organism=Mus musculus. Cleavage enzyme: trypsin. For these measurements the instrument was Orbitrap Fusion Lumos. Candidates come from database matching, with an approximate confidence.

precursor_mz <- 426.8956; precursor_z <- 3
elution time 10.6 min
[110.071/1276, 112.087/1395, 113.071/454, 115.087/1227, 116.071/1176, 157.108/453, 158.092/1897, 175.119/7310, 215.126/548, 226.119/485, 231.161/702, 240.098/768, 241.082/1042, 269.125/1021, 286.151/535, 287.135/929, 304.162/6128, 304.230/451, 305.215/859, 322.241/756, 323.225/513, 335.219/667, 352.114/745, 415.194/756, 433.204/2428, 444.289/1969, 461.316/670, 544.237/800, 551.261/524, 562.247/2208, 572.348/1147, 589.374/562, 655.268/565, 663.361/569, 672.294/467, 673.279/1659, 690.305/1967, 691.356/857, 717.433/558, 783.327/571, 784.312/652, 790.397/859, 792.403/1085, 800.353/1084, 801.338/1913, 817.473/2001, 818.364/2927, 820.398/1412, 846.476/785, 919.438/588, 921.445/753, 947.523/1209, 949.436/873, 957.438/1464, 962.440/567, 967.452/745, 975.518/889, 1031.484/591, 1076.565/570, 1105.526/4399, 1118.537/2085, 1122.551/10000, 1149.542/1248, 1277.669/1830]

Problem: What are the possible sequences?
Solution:
  (tmtpro)-RQQEEER, 0.99

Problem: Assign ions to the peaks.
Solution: 112.087 = imm(R-NH3) | 157.108 = y1-H2O | 158.092 = y1-NH3 | 175.119 = y1 | 231.161 = b1²⁺ | 286.151 = y2-H2O | 287.135 = y2-NH3 | 304.162 = y2 | 305.215 = tag ion | 415.194 = y3-H2O | 433.204 = y3 | 461.316 = b1 | 544.237 = y4-H2O | 562.247 = y4 | 572.348 = b2-NH3 | 589.374 = b2 | 672.294 = y5-H2O | 673.279 = y5-NH3 | 690.305 = y5 | 717.433 = b3 | 800.353 = y6-H2O | 801.338 = y6-NH3 | 818.364 = y6 | 846.476 = b4 | 947.523 = a5 | 975.518 = b5

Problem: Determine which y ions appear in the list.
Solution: y1, y2, y3, y4, y5 and y6.

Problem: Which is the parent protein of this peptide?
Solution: GRB10-interacting GYF protein 2 (Gigyf2, Q6Y7W8), residues 772 to 778; it is shared, with other genes numbering 1.

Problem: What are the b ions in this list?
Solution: b1, b2, b3, b4 and b5.

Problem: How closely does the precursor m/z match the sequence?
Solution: The calculated m/z comes out at 426.8956, for an error of +0.1 ppm.